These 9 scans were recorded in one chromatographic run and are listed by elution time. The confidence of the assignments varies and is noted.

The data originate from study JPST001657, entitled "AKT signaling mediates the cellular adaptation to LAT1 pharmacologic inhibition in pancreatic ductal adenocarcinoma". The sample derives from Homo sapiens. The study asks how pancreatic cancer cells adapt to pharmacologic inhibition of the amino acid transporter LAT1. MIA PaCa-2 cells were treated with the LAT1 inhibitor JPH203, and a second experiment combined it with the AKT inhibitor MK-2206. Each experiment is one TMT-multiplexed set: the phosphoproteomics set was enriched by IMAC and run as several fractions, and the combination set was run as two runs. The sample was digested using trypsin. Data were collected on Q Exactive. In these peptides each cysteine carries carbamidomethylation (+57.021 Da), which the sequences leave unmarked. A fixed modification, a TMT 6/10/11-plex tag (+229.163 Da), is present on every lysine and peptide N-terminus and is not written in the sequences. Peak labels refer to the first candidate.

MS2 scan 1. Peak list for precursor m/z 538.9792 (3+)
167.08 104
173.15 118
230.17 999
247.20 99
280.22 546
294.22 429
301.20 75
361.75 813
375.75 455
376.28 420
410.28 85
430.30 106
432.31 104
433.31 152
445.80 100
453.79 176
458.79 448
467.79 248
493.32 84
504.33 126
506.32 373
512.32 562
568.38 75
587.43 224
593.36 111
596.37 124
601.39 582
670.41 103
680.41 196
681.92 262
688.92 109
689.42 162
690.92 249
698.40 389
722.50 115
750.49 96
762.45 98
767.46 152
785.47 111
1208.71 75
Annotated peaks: 230.17: cleaved tag, 294.22: b1^2, 301.20: y3^2, 375.75: b2^2, 376.28: y1, 458.79: b4-H3PO4^2, 504.33: y2, 506.32: precursor-H3PO4^3, 587.43: b1, 601.39: y3, 670.41: y4-H3PO4, 722.50: a2, 750.49: b2, 767.46: y5-H3PO4
Candidates, best first: {"KYPS(+79.97)PQK": 0.99}
Chemical formula: C63[13C]12H123N13[15N]3O20P
Intensity explained: 47%
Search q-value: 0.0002
Observed mass: 1613.916 Da

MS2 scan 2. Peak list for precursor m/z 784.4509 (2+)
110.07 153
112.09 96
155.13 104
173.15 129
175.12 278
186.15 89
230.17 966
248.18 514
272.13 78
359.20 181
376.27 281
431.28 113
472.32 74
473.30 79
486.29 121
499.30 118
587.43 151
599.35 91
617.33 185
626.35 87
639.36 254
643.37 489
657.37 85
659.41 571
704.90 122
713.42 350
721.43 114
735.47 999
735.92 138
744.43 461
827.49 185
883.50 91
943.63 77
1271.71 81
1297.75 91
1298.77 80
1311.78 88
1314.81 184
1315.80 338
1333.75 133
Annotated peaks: 112.09: R-NH3 immonium, 175.12: y1, 230.17: cleaved tag, 359.20: y3, 472.32: b5^2, 587.43: b1, 735.47: precursor-H3PO4^2, 883.50: y9-H3PO4, 943.63: b5
Candidates, best first: {"KLGVSVS(+79.97)PSR": 0.90}
Chemical formula: C60[13C]8H121N16[15N]2O21P
Intensity explained: 33%
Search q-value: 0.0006
Observed mass: 1566.887 Da

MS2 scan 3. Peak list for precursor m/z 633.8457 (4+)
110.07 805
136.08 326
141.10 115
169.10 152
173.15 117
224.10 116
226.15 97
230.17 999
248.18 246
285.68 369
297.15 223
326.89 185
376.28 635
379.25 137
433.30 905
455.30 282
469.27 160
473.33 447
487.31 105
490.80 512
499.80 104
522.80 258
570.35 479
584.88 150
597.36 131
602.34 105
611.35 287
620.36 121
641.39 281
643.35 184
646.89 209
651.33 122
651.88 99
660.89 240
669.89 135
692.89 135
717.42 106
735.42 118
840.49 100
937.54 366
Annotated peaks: 110.07: H immonium, 141.10: int PA-CO, 169.10: int PA, 230.17: cleaved tag, 285.68: y3^2, 297.15: int PAQ, 376.28: y1, 433.30: y2, 469.27: y7^2, 522.80: b6-H3PO4^2, 570.35: y3, 641.39: y4, 643.35: b9-H3PO4^2, 692.89: b10-H3PO4^2, 840.49: y6, 937.54: y7
Candidates, best first: {"M(+15.99)SKPGS(+79.97)PGSVIPAQAHGK": 0.75, "M(+15.99)S(+79.97)KPGSPGSVIPAQAHGK": 0.20}
Observed mass: 2531.354 Da

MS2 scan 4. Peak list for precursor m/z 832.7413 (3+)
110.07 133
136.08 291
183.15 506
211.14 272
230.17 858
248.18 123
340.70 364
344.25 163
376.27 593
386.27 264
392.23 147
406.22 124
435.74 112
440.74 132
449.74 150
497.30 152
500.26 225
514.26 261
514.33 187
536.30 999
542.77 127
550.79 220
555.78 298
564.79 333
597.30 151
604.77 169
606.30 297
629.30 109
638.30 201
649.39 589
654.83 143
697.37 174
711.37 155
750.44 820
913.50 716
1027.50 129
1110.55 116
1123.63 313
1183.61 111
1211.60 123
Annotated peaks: 136.08: Y immonium, 183.15: int PL-CO, 211.14: int PL, 230.17: cleaved tag, 340.70: b4-H3PO4^2, 376.27: y1, 386.27: b1, 406.22: b5-H3PO4^2, 449.74: b6-H3PO4^2, 497.30: b2-NH3, 514.26: b7-H3PO4^2, 514.33: b2, 536.30: y2, 564.79: b8-H3PO4^2, 604.77: b8-H2O^2, 638.30: b9-H3PO4^2, 649.39: y3, 750.44: y4, 913.50: y5, 1123.63: y7
Candidates, best first: {"RQPS(+79.97)MSETM(+15.99)PLYTLCK": 0.98}
Chemical formula: C98[13C]8H177N24[15N]2O34PS3
Intensity explained: 72%
Observed mass: 2495.202 Da

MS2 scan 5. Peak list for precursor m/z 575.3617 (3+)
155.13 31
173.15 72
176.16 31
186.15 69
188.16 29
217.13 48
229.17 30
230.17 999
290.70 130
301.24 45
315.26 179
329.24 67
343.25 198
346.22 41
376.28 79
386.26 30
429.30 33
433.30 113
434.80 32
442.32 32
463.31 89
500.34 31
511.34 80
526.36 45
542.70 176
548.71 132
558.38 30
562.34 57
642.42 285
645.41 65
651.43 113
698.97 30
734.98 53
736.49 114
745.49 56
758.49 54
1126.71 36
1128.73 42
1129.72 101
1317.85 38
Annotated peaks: 230.17: cleaved tag, 315.26: a1, 343.25: b1, 376.28: y1, 434.80: b4^2, 463.31: y2, 511.34: b3, 526.36: int PAK, 542.70: precursor-H3PO4^3, 558.38: y3-H2O, 642.42: y8-H3PO4^2, 645.41: y4-H3PO4, 758.49: y5-H3PO4
Candidates, best first: {"LPAKLS(+79.97)ISK": 0.95}
Chemical formula: C68[13C]12H142N14[15N]3O21P
Intensity explained: 59%
Observed mass: 1723.063 Da

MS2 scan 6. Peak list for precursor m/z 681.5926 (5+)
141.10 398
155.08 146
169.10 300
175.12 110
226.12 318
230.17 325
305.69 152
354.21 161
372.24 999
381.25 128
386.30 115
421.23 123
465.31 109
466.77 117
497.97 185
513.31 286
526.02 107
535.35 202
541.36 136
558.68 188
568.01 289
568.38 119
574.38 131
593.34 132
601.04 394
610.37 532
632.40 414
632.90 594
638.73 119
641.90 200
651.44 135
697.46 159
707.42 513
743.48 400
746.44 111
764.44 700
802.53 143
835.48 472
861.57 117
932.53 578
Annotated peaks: 141.10: int PA-CO, 155.08: int GP, 169.10: int PA, 175.12: y1, 226.12: int PQ, 230.17: cleaved tag, 305.69: y5^2, 354.21: y6^2, 372.24: b3-H3PO4^2, 421.23: b3^2, 466.77: y9^2, 497.97: b7^3, 513.31: y4, 568.01: b9^3, 593.34: y5-NH3, 601.04: b10^3, 610.37: y5, 638.73: b11^3, 651.44: int PPKV, 697.46: b7-H3PO4^2, 707.42: y6, 743.48: b3-H3PO4, 746.44: b7^2, 764.44: y7, 802.53: b9-H3PO4^2, 835.48: y8, 861.57: int PPKVPI, 932.53: y9
Candidates, best first: {"SKS(+79.97)PPKVPIVIQDDSLPAGPPPQIR": 0.80, "S(+79.97)KSPPKVPIVIQDDSLPAGPPPQIR": 0.20}
Observed mass: 3402.927 Da

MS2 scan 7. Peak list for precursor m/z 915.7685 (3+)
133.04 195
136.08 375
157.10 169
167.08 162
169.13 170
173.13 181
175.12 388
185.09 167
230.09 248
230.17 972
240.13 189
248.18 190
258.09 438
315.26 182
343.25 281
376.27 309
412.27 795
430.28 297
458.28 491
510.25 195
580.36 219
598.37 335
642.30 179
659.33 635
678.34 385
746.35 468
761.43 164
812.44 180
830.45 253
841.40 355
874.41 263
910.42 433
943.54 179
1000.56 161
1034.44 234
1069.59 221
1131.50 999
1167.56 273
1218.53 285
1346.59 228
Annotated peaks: 133.04: C(cam) immonium, 136.08: Y immonium, 157.10: int SP-CO, 167.08: int SP-H2O, 175.12: y1, 185.09: int SP, 230.09: int PC-CO, 230.17: cleaved tag, 258.09: int PC, 315.26: a1, 343.25: b1, 412.27: b2-H3PO4, 510.25: b2, 580.36: b4-H3PO4, 642.30: y5-NH3, 659.33: y5, 678.34: b4, 746.35: y6, 830.45: b6-H3PO4, 841.40: b5, 874.41: y7, 910.42: b6-H2O, 943.54: b7-H3PO4, 1000.56: b8-H3PO4, 1034.44: y8, 1131.50: y9, 1167.56: b9-H2O, 1218.53: y10, 1346.59: y12
Candidates, best first: {"LS(+79.97)PAYSLGSLTGASPCQSPCVQR": 0.99}
Chemical formula: C110[13C]4H187N31[15N]O40PS2
Intensity explained: 79%
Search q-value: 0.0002
Observed mass: 2744.284 Da

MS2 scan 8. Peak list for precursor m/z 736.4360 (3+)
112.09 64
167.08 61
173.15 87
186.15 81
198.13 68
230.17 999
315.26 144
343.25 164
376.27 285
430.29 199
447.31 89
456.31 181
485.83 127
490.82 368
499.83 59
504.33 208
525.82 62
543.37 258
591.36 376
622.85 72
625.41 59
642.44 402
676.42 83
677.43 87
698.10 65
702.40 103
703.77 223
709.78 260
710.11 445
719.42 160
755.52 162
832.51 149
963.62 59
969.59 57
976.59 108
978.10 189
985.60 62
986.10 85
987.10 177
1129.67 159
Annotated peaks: 112.09: R-NH3 immonium, 230.17: cleaved tag, 315.26: a1, 343.25: b1, 376.27: y1, 430.29: b2, 447.31: y2, 456.31: b6^2, 490.82: b7-H3PO4^2, 504.33: y3, 543.37: b3, 591.36: y4, 622.85: b9-H2O^2, 642.44: b4, 702.40: y5-NH3, 703.77: precursor-H3PO4^3, 719.42: y5, 755.52: b5, 832.51: y6, 1129.67: y9
Candidates, best first: {"LSLVIRS(+79.97)PSLLQSGAK": 0.98}
Chemical formula: C90[13C]8H174N23[15N]2O29P
Intensity explained: 68%
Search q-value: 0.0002
Observed mass: 2206.286 Da

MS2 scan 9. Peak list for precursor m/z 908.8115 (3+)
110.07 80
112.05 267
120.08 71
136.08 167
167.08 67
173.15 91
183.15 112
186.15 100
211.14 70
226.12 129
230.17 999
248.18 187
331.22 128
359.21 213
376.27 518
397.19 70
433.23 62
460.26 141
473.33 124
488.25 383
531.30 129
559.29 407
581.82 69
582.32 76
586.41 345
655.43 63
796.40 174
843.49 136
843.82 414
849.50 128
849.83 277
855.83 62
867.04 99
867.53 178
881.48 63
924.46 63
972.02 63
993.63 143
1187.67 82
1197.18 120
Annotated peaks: 136.08: Y immonium, 183.15: int PL-CO, 211.14: int PL, 226.12: int PQ, 230.17: cleaved tag, 331.22: a1, 359.21: b1, 376.27: y1, 460.26: a2, 488.25: b2, 531.30: a3, 559.29: b3, 581.82: b9-H3PO4^2, 582.32: b9-H3PO4^2 isotope, 586.41: y3, 655.43: y4-H3PO4, 796.40: b6-H3PO4, 867.04: y13-H3PO4^2, 867.53: y13-H3PO4^2 isotope, 993.63: y7-H3PO4
Candidates, best first: {"EEAPAS(+79.97)PLRPLYPQIS(+79.97)PLK": 0.99}
Chemical formula: C113[13C]8H198N26[15N]2O38P2
Intensity explained: 64%
Observed mass: 2723.413 Da